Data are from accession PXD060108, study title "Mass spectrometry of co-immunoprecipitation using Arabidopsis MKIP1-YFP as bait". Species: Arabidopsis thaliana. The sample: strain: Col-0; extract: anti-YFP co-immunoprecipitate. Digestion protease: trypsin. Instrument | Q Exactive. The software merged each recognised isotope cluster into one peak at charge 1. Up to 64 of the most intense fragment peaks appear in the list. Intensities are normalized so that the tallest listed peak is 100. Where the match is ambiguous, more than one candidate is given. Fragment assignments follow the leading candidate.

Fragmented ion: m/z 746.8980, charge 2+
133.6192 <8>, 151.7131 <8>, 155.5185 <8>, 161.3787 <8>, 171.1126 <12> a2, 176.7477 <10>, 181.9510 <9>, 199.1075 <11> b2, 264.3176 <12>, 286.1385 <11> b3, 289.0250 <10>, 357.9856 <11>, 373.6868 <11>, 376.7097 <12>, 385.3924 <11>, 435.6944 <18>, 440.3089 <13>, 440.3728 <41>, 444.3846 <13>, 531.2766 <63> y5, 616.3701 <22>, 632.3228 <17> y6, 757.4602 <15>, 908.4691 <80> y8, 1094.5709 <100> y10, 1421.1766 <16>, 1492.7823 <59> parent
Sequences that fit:
1) TPSLSVYLTPEASK [90%]
Calculated mass: 1491.7821 Da; Matched intensity: 58%; Backbone bonds with an ion: 6 of 13; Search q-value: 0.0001; Order taken from the database: T1-P2, S5-V6, Y7-L8, P10-K14